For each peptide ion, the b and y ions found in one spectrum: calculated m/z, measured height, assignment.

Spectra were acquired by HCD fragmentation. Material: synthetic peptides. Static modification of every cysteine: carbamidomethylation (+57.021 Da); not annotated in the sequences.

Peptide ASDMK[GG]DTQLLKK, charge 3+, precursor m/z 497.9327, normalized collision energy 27
mass=147.113 i=0.120 ion=y1
mass=159.076 i=0.210 ion=b2
mass=274.103 i=0.050 ion=b3
mass=275.208 i=0.110 ion=y2
mass=365.745 i=0.120 ion=y6(2+)
mass=388.292 i=0.100 ion=y3
mass=423.258 i=0.040 ion=y7(2+)
mass=432.182 i=0.020 ion=b7(2+)
mass=501.376 i=0.150 ion=y4
mass=544.327 i=0.200 ion=y8(2+)
mass=609.847 i=0.380 ion=y9(2+)
mass=629.434 i=0.060 ion=y5
mass=667.361 i=0.990 ion=y10(2+)
mass=710.877 i=1.000 ion=y11(2+)
mass=730.482 i=0.110 ion=y6
mass=762.309 i=0.060 ion=b6
mass=845.509 i=0.120 ion=y7
mass=991.415 i=0.020 ion=b8
mass=1087.647 i=0.030 ion=y8

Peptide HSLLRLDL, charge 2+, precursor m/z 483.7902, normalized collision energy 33
mass=132.102 i=0.130 ion=y1
mass=225.098 i=0.280 ion=b2
mass=247.129 i=0.010 ion=y2
mass=304.187 i=0.030 ion=b5(2+)
mass=338.182 i=0.020 ion=b3
mass=360.729 i=0.020 ion=b6(2+)
mass=418.243 i=0.270 ion=b7(2+)
mass=451.266 i=0.010 ion=b4
mass=516.314 i=0.050 ion=y4
mass=629.398 i=0.170 ion=y5
mass=742.482 i=0.410 ion=y6
mass=829.514 i=1.000 ion=y7

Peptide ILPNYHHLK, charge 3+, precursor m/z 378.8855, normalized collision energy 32
mass=147.113 i=0.560 ion=y1
mass=227.175 i=0.320 ion=b2
mass=260.197 i=0.390 ion=y2
mass=267.661 i=0.030 ion=y4(2+)
mass=349.193 i=0.060 ion=y5(2+)
mass=397.256 i=0.910 ion=y3
mass=406.214 i=0.240 ion=y6(2+)
mass=454.741 i=1.000 ion=y7(2+)
mass=511.283 i=0.040 ion=y8(2+)
mass=534.315 i=0.440 ion=y4
mass=697.378 i=0.470 ion=y5
mass=811.421 i=0.790 ion=y6
mass=908.474 i=0.080 ion=y7

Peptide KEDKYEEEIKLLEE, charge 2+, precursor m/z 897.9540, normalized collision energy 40
mass=148.060 i=0.333 ion=y1
mass=258.145 i=0.417 ion=b2
mass=277.103 i=0.333 ion=y2
mass=373.172 i=1.000 ion=b3
mass=501.267 i=0.750 ion=b4
mass=526.233 i=0.167 ion=b8(2+)
mass=631.366 i=0.333 ion=y5
mass=664.330 i=0.333 ion=b5
mass=703.364 i=0.250 ion=b11(2+)
mass=793.373 i=0.417 ion=b6
mass=922.415 i=0.333 ion=b7
mass=1051.458 i=0.917 ion=b8
mass=1164.542 i=0.750 ion=b9

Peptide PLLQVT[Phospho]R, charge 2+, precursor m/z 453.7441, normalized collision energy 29
mass=175.119 i=0.150 ion=y1
mass=211.144 i=1.000 ion=b2
mass=324.228 i=0.230 ion=b3
mass=452.287 i=0.090 ion=b4
mass=551.355 i=0.060 ion=b5
mass=696.344 i=0.350 ion=y5
mass=809.428 i=0.140 ion=y6

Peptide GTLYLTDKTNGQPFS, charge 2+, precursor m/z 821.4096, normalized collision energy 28
mass=159.076 i=0.020 ion=b2
mass=253.118 i=0.120 ion=y2
mass=272.160 i=0.120 ion=b3
mass=350.171 i=1.000 ion=y3
mass=435.224 i=0.120 ion=b4
mass=478.230 i=0.020 ion=y4
mass=548.308 i=0.070 ion=b5
mass=646.828 i=0.020 ion=b12(2+)
mass=649.356 i=0.020 ion=b6
mass=695.354 i=0.030 ion=b13(2+)
mass=750.342 i=0.020 ion=y7
mass=764.383 i=0.010 ion=b7
mass=768.888 i=0.020 ion=b14(2+)
mass=878.437 i=0.030 ion=y8
mass=892.477 i=0.020 ion=b8
mass=993.464 i=0.100 ion=y9
mass=1094.511 i=0.200 ion=y10
mass=1107.568 i=0.040 ion=b10
mass=1164.589 i=0.040 ion=b11
mass=1207.595 i=0.120 ion=y11
mass=1292.648 i=0.330 ion=b12
mass=1370.659 i=0.040 ion=y12

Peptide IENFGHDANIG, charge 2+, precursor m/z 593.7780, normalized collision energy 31
mass=189.123 i=0.250 ion=y2
mass=243.134 i=0.510 ion=b2
mass=303.166 i=0.010 ion=y3
mass=357.177 i=0.120 ion=b3
mass=407.180 i=0.030 ion=b7(2+)
mass=442.698 i=0.050 ion=b8(2+)
mass=499.720 i=0.220 ion=b9(2+)
mass=504.245 i=0.010 ion=b4
mass=556.262 i=0.030 ion=b10(2+)
mass=626.289 i=0.030 ion=y6
mass=683.311 i=0.060 ion=y7
mass=698.326 i=0.060 ion=b6
mass=813.353 i=0.090 ion=b7
mass=830.379 i=0.060 ion=y8
mass=884.390 i=0.170 ion=b8
mass=944.422 i=0.190 ion=y9
mass=998.433 i=1.000 ion=b9
mass=1073.465 i=0.080 ion=y10

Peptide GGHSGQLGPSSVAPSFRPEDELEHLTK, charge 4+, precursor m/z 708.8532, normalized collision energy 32
mass=147.113 i=0.060 ion=y1
mass=248.160 i=0.060 ion=y2
mass=252.109 i=0.030 ion=b3
mass=339.141 i=0.030 ion=b4
mass=347.667 i=0.040 ion=b8(2+)
mass=361.245 i=0.080 ion=y3
mass=396.193 i=0.050 ion=b9(2+)
mass=439.709 i=0.040 ion=b10(2+)
mass=483.225 i=0.040 ion=b11(2+)
mass=498.303 i=0.090 ion=y4
mass=524.221 i=0.140 ion=b6
mass=566.621 i=0.210 ion=y14(3+)
mass=568.278 i=0.020 ion=b13(2+)
mass=590.300 i=0.020 ion=y15(3+)
mass=627.346 i=0.020 ion=y5
mass=637.305 i=0.160 ion=b7
mass=655.313 i=0.040 ion=b20(3+)
mass=694.327 i=0.350 ion=b8
mass=713.695 i=0.030 ion=y19(3+)
mass=740.430 i=0.010 ion=y6
mass=757.386 i=0.040 ion=y12(2+)
mass=800.902 i=0.130 ion=y13(2+)
mass=811.905 i=0.040 ion=b17(2+)
mass=849.428 i=1.000 ion=y14(2+)
mass=862.417 i=0.020 ion=b25(3+)
mass=869.473 i=0.050 ion=y7
mass=878.411 i=0.040 ion=b10
mass=884.947 i=0.550 ion=y15(2+)
mass=906.788 i=0.010 ion=y25(3+)
mass=934.481 i=0.130 ion=y16(2+)
mass=965.444 i=0.070 ion=b11
mass=977.997 i=0.130 ion=y17(2+)
mass=984.500 i=0.020 ion=y8
mass=1021.513 i=0.140 ion=y18(2+)
mass=1064.512 i=0.040 ion=b12
mass=1070.039 i=0.070 ion=y19(2+)
mass=1098.550 i=0.020 ion=y20(2+)
mass=1135.549 i=0.030 ion=b13
mass=1210.595 i=0.030 ion=y10

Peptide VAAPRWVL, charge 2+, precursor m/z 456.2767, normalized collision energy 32
mass=132.102 i=0.230 ion=y1
mass=171.113 i=0.780 ion=b2
mass=231.170 i=0.020 ion=y2
mass=242.150 i=0.070 ion=b3
mass=335.705 i=0.100 ion=y5(2+)
mass=495.304 i=0.040 ion=b5
mass=573.351 i=0.060 ion=y4
mass=670.404 i=1.000 ion=y5
mass=681.383 i=0.130 ion=b6
mass=741.441 i=0.980 ion=y6
mass=780.452 i=0.060 ion=b7
mass=812.478 i=0.920 ion=y7

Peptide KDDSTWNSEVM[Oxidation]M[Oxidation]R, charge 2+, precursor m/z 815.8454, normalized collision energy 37
mass=175.119 i=0.756 ion=y1
mass=244.129 i=0.911 ion=b2
mass=322.154 i=0.222 ion=y2
mass=359.156 i=1.000 ion=b3
mass=424.183 i=0.044 ion=b7(2+)
mass=446.188 i=0.200 ion=b4
mass=469.190 i=0.133 ion=y3
mass=547.236 i=0.267 ion=b5
mass=568.258 i=0.156 ion=y4
mass=697.301 i=0.222 ion=y5
mass=733.315 i=0.311 ion=b6
mass=784.333 i=0.933 ion=y6
mass=847.358 i=0.178 ion=b7
mass=898.376 i=0.355 ion=y7
mass=934.390 i=0.089 ion=b8
mass=1063.433 i=0.156 ion=b9
mass=1084.455 i=0.200 ion=y8
mass=1162.501 i=0.156 ion=b10
mass=1185.503 i=0.044 ion=y9

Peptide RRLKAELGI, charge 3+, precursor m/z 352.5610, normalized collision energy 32
mass=132.102 i=0.570 ion=y1
mass=157.108 i=0.040 ion=b2(2+)
mass=189.123 i=0.240 ion=y2
mass=277.698 i=0.120 ion=b4(2+)
mass=313.210 i=0.120 ion=b2
mass=377.738 i=0.860 ion=b6(2+)
mass=426.294 i=0.160 ion=b3
mass=434.280 i=0.200 ion=b7(2+)
mass=462.791 i=1.000 ion=b8(2+)
mass=625.426 i=0.040 ion=b5
mass=754.468 i=0.090 ion=b6

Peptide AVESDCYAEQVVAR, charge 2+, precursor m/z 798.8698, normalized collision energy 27
mass=171.113 i=0.980 ion=b2
mass=175.119 i=0.220 ion=y1
mass=246.156 i=0.620 ion=y2
mass=300.155 i=0.340 ion=b3
mass=345.224 i=0.580 ion=y3
mass=387.187 i=0.100 ion=b4
mass=444.293 i=0.320 ion=y4
mass=502.214 i=0.140 ion=b5
mass=548.266 i=0.100 ion=y9(2+)
mass=572.352 i=0.420 ion=y5
mass=605.780 i=0.020 ion=y10(2+)
mass=649.296 i=0.050 ion=y11(2+)
mass=662.245 i=0.090 ion=b6
mass=701.394 i=0.600 ion=y6
mass=713.817 i=0.190 ion=y12(2+)
mass=763.351 i=0.030 ion=y13(2+)
mass=772.431 i=1.000 ion=y7
mass=825.308 i=0.080 ion=b7
mass=896.345 i=0.070 ion=b8
mass=935.495 i=0.580 ion=y8
mass=1025.388 i=0.050 ion=b9
mass=1095.525 i=0.470 ion=y9
mass=1153.447 i=0.050 ion=b10
mass=1210.552 i=0.350 ion=y10
mass=1252.515 i=0.070 ion=b11
mass=1297.584 i=0.680 ion=y11
mass=1351.583 i=0.030 ion=b12
mass=1426.627 i=0.330 ion=y12

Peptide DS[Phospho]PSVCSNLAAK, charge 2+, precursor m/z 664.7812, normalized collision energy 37
mass=147.113 i=0.350 ion=y1
mass=218.150 i=0.400 ion=y2
mass=283.033 i=0.050 ion=b2
mass=289.187 i=0.360 ion=y3
mass=402.271 i=0.150 ion=y4
mass=516.314 i=0.090 ion=y5
mass=523.769 i=0.110 ion=y10(2+)
mass=603.346 i=0.370 ion=y6
mass=763.377 i=1.000 ion=y7
mass=862.445 i=0.420 ion=y8
mass=949.477 i=0.740 ion=y9
mass=1046.530 i=0.040 ion=y10

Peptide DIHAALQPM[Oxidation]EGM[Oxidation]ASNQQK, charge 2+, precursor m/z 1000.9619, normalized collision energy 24
mass=366.177 i=0.238 ion=b3
mass=437.214 i=0.286 ion=b4
mass=508.251 i=0.428 ion=b5
mass=604.305 i=0.095 ion=y5
mass=621.336 i=0.476 ion=b6
mass=749.394 i=0.952 ion=b7
mass=879.399 i=0.048 ion=y8
mass=886.906 i=0.381 ion=y16(2+)
mass=927.909 i=0.095 ion=b17(2+)
mass=943.448 i=0.190 ion=y17(2+)
mass=1252.530 i=1.000 ion=y11
mass=1380.588 i=0.238 ion=y12
mass=1493.672 i=0.143 ion=y13
mass=1564.709 i=0.143 ion=y14
mass=1635.746 i=0.095 ion=y15